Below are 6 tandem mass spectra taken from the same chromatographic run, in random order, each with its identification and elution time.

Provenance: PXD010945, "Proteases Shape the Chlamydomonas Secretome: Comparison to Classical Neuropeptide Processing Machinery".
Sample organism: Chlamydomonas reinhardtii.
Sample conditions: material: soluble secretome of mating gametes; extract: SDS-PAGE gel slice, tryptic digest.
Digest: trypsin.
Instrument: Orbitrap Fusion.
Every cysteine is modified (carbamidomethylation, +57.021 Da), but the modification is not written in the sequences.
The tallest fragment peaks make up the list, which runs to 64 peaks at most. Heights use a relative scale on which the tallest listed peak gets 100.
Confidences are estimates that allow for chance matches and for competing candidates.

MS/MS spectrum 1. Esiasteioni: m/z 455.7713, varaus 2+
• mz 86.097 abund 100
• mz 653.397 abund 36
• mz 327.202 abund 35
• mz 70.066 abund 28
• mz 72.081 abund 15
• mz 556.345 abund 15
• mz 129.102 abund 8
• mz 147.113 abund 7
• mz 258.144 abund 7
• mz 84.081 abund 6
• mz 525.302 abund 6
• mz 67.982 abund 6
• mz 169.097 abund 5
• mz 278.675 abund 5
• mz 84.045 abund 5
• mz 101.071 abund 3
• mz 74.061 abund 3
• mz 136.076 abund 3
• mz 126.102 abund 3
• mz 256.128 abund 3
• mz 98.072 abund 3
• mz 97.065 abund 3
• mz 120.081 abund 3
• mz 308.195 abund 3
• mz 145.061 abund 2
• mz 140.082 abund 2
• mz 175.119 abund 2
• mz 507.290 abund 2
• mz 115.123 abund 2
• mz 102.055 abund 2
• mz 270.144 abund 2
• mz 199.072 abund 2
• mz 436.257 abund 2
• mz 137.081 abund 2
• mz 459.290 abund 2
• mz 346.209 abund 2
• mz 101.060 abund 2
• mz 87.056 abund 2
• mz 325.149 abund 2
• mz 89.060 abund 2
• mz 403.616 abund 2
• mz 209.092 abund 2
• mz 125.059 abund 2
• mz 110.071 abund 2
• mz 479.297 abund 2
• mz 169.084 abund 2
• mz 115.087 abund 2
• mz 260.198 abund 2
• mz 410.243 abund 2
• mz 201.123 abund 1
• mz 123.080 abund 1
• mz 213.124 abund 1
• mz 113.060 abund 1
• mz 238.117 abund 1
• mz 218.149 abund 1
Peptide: SGLPPIQAK (prob. 99%)
Identified fragments:
• mz 86.097 abund 100 = imm. L/I
• mz 653.397 abund 36 = y6
• mz 327.202 abund 35 = y6 2+
• mz 70.066 abund 28 = imm. P
• mz 72.081 abund 15 = none
• mz 556.345 abund 15 = y5
• mz 129.102 abund 8 = y1-H2O
• mz 147.113 abund 7 = y1
• mz 258.144 abund 7 = b3
• mz 84.081 abund 6 = imm. K-NH3
• mz 525.302 abund 6 = none
• mz 67.982 abund 6 = none
• mz 169.097 abund 5 = none
• mz 278.675 abund 5 = y5 2+
• mz 84.045 abund 5 = imm. Q-NH3
• mz 101.071 abund 3 = imm. Q
• mz 74.061 abund 3 = none
• mz 136.076 abund 3 = none
• mz 126.102 abund 3 = none
• mz 256.128 abund 3 = none
• mz 98.072 abund 3 = none
• mz 97.065 abund 3 = none
• mz 120.081 abund 3 = none
• mz 308.195 abund 3 = int. LPP
• mz 145.061 abund 2 = b2
• mz 140.082 abund 2 = none
• mz 175.119 abund 2 = none
• mz 507.290 abund 2 = int. PPIQA
• mz 115.123 abund 2 = none
• mz 102.055 abund 2 = none
• mz 270.144 abund 2 = none
• mz 199.072 abund 2 = none
• mz 436.257 abund 2 = int. PPIQ
• mz 137.081 abund 2 = none
• mz 459.290 abund 2 = y4
• mz 346.209 abund 2 = y3
• mz 101.060 abund 2 = none
• mz 87.056 abund 2 = none
• mz 325.149 abund 2 = none
• mz 89.060 abund 2 = none
• mz 403.616 abund 2 = none
• mz 209.092 abund 2 = none
• mz 125.059 abund 2 = none
• mz 110.071 abund 2 = none
• mz 479.297 abund 2 = none
• mz 169.084 abund 2 = none
• mz 115.087 abund 2 = none
• mz 260.198 abund 2 = none
• mz 410.243 abund 2 = none
• mz 201.123 abund 1 = y2-NH3
• mz 123.080 abund 1 = none
• mz 213.124 abund 1 = none
• mz 113.060 abund 1 = none
• mz 238.117 abund 1 = none
• mz 218.149 abund 1 = y2
Elution time: 51.9 minutes

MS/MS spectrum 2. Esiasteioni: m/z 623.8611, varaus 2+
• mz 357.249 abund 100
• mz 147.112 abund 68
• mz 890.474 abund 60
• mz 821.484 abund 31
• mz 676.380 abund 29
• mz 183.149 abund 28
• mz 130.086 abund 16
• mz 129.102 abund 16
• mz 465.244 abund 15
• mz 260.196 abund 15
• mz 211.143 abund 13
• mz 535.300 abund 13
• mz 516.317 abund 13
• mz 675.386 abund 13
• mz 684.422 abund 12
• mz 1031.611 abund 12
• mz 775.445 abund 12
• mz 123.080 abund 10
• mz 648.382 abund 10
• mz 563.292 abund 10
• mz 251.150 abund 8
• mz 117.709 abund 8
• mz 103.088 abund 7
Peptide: AGSPLHLVDPLK (prob. 99%)
Identified fragments:
• mz 357.249 abund 100 = y3
• mz 147.112 abund 68 = y1
• mz 890.474 abund 60 = b9
• mz 821.484 abund 31 = y7
• mz 676.380 abund 29 = b7
• mz 183.149 abund 28 = int. PL-CO
• mz 130.086 abund 16 = y1-NH3
• mz 129.102 abund 16 = y1-H2O
• mz 465.244 abund 15 = int. HLVD
• mz 260.196 abund 15 = y2
• mz 211.143 abund 13 = int. PL
• mz 535.300 abund 13 = a6
• mz 516.317 abund 13 = y9 2+
• mz 675.386 abund 13 = int. PLHLVD
• mz 684.422 abund 12 = y6
• mz 1031.611 abund 12 = y9
• mz 775.445 abund 12 = b8
• mz 123.080 abund 10 = none
• mz 648.382 abund 10 = a7
• mz 563.292 abund 10 = b6
• mz 251.150 abund 8 = int. LH
• mz 117.709 abund 8 = none
• mz 103.088 abund 7 = none
Elution time: 89.0 minutes

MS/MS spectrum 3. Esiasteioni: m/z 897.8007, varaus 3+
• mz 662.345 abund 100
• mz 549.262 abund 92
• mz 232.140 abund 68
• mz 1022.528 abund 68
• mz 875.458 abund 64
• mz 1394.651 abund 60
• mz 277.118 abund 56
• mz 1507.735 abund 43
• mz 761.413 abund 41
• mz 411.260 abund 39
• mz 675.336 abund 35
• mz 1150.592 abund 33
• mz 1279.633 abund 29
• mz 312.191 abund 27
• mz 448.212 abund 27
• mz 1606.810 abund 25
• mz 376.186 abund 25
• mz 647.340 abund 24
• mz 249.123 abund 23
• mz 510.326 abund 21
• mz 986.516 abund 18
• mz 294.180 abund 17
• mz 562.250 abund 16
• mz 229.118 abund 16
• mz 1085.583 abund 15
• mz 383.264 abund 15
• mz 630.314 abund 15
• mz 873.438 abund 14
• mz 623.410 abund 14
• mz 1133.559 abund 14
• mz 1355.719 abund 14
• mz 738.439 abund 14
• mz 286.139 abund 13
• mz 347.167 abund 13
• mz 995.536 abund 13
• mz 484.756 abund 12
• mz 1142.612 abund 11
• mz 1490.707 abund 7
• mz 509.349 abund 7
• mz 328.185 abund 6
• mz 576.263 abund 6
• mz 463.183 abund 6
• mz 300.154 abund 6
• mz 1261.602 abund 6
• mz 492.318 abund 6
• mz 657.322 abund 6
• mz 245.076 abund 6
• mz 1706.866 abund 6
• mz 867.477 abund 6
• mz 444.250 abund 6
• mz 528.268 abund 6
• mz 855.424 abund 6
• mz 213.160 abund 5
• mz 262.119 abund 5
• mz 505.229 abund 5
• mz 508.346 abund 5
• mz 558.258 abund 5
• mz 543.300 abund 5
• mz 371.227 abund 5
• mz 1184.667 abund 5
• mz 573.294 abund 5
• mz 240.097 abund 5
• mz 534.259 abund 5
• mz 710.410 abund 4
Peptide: FEVEGIPTLVVLDEQFNVITTDGR (prob. 99%)
Identified fragments:
• mz 662.345 abund 100 = y6
• mz 549.262 abund 92 = y5
• mz 232.140 abund 68 = y2
• mz 1022.528 abund 68 = y9
• mz 875.458 abund 64 = y8
• mz 1394.651 abund 60 = y12
• mz 277.118 abund 56 = b2
• mz 1507.735 abund 43 = y13
• mz 761.413 abund 41 = y7
• mz 411.260 abund 39 = int. PTLV
• mz 675.336 abund 35 = b6
• mz 1150.592 abund 33 = y10
• mz 1279.633 abund 29 = y11
• mz 312.191 abund 27 = int. IPT
• mz 448.212 abund 27 = y4
• mz 1606.810 abund 25 = y14
• mz 376.186 abund 25 = b3
• mz 647.340 abund 24 = a6
• mz 249.123 abund 23 = a2
• mz 510.326 abund 21 = int. PTLVV
• mz 986.516 abund 18 = b9
• mz 294.180 abund 17 = int. IPT-H2O
• mz 562.250 abund 16 = b5
• mz 229.118 abund 16 = int. EV
• mz 1085.583 abund 15 = b10
• mz 383.264 abund 15 = none
• mz 630.314 abund 15 = none
• mz 873.438 abund 14 = b8
• mz 623.410 abund 14 = int. PTLVVL
• mz 1133.559 abund 14 = y10-NH3
• mz 1355.719 abund 14 = none
• mz 738.439 abund 14 = none
• mz 286.139 abund 13 = int. VEG
• mz 347.167 abund 13 = y3
• mz 995.536 abund 13 = none
• mz 484.756 abund 12 = none
• mz 1142.612 abund 11 = none
• mz 1490.707 abund 7 = y13-NH3
• mz 509.349 abund 7 = none
• mz 328.185 abund 6 = int. VLD
• mz 576.263 abund 6 = none
• mz 463.183 abund 6 = none
• mz 300.154 abund 6 = int. EGI
• mz 1261.602 abund 6 = y11-H2O
• mz 492.318 abund 6 = none
• mz 657.322 abund 6 = b6-H2O
• mz 245.076 abund 6 = int. DE
• mz 1706.866 abund 6 = none
• mz 867.477 abund 6 = none
• mz 444.250 abund 6 = none
• mz 528.268 abund 6 = none
• mz 855.424 abund 6 = b8-H2O
• mz 213.160 abund 5 = int. LV
• mz 262.119 abund 5 = int. FN
• mz 505.229 abund 5 = b4
• mz 508.346 abund 5 = none
• mz 558.258 abund 5 = none
• mz 543.300 abund 5 = none
• mz 371.227 abund 5 = none
• mz 1184.667 abund 5 = b11
• mz 573.294 abund 5 = none
• mz 240.097 abund 5 = none
• mz 534.259 abund 5 = a5
• mz 710.410 abund 4 = none
Elution time: 159.8 minutes

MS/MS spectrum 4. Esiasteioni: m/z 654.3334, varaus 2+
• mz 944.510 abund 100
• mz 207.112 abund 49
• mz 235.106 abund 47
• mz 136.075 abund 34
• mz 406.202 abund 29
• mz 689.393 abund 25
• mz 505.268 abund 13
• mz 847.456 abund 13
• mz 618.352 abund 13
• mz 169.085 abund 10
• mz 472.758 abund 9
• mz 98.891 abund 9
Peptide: YAEPSAALVSSGR (prob. 99%)
Identified fragments:
• mz 944.510 abund 100 = y10
• mz 207.112 abund 49 = a2
• mz 235.106 abund 47 = b2
• mz 136.075 abund 34 = imm. Y
• mz 406.202 abund 29 = y4
• mz 689.393 abund 25 = y7
• mz 505.268 abund 13 = y5
• mz 847.456 abund 13 = y9
• mz 618.352 abund 13 = y6
• mz 169.085 abund 10 = none
• mz 472.758 abund 9 = y10 2+
• mz 98.891 abund 9 = none
Elution time: 62.2 minutes

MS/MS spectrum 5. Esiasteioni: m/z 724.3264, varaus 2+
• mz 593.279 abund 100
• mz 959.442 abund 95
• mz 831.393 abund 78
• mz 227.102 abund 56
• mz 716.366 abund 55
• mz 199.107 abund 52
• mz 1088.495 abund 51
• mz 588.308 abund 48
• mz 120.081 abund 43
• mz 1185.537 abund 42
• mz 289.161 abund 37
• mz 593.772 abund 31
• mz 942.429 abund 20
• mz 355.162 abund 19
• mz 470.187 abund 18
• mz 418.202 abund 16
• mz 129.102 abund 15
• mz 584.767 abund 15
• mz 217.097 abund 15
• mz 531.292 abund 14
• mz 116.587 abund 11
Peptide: FDPEQDQGLENR (prob. 99%)
Identified fragments:
• mz 593.279 abund 100 = y10 2+
• mz 959.442 abund 95 = y8
• mz 831.393 abund 78 = y7
• mz 227.102 abund 56 = int. PE
• mz 716.366 abund 55 = y6
• mz 199.107 abund 52 = int. PE-CO
• mz 1088.495 abund 51 = y9
• mz 588.308 abund 48 = y5
• mz 120.081 abund 43 = imm. F
• mz 1185.537 abund 42 = y10
• mz 289.161 abund 37 = y2
• mz 593.772 abund 31 = none
• mz 942.429 abund 20 = y8-NH3
• mz 355.162 abund 19 = int. PEQ
• mz 470.187 abund 18 = int. DPEQ
• mz 418.202 abund 16 = y3
• mz 129.102 abund 15 = none
• mz 584.767 abund 15 = y10-NH3 2+
• mz 217.097 abund 15 = none
• mz 531.292 abund 14 = y4
• mz 116.587 abund 11 = none
Elution time: 54.5 minutes

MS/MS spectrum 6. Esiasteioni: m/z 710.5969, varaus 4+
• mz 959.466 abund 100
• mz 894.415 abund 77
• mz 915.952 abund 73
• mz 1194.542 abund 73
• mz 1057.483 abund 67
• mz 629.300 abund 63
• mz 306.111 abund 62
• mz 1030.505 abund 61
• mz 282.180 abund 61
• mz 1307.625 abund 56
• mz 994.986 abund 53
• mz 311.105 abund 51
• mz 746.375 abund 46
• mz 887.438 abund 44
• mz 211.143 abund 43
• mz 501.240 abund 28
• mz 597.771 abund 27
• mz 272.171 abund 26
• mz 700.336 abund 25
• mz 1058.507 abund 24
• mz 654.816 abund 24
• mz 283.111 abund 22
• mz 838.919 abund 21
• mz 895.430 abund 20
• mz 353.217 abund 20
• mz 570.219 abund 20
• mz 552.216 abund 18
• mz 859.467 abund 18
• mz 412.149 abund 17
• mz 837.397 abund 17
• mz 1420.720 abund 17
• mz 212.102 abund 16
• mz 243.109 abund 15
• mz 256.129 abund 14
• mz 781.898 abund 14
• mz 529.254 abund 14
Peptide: SAM[Oxidation]YTPIAASGPNAAILHYGHAGAPNDR (prob. 99%)
Identified fragments:
• mz 959.466 abund 100 = y19 2+
• mz 894.415 abund 77 = y9
• mz 915.952 abund 73 = y18 2+
• mz 1194.542 abund 73 = y11
• mz 1057.483 abund 67 = y10
• mz 629.300 abund 63 = y6
• mz 306.111 abund 62 = b3
• mz 1030.505 abund 61 = y21 2+
• mz 282.180 abund 61 = int. PIA
• mz 1307.625 abund 56 = y12
• mz 994.986 abund 53 = y20 2+
• mz 311.105 abund 51 = int. M[Oxidation]Y
• mz 746.375 abund 46 = y14 2+
• mz 887.438 abund 44 = y17 2+
• mz 211.143 abund 43 = int. PI
• mz 501.240 abund 28 = y4
• mz 597.771 abund 27 = y11 2+
• mz 272.171 abund 26 = none
• mz 700.336 abund 25 = y7
• mz 1058.507 abund 24 = none
• mz 654.816 abund 24 = none
• mz 283.111 abund 22 = int. M[Oxidation]Y-CO
• mz 838.919 abund 21 = y16 2+
• mz 895.430 abund 20 = none
• mz 353.217 abund 20 = int. PIAA
• mz 570.219 abund 20 = b5
• mz 552.216 abund 18 = b5-H2O
• mz 859.467 abund 18 = none
• mz 412.149 abund 17 = none
• mz 837.397 abund 17 = y8
• mz 1420.720 abund 17 = y13
• mz 212.102 abund 16 = int. PN
• mz 243.109 abund 15 = none
• mz 256.129 abund 14 = none
• mz 781.898 abund 14 = y15 2+
• mz 529.254 abund 14 = none
Elution time: 83.6 minutes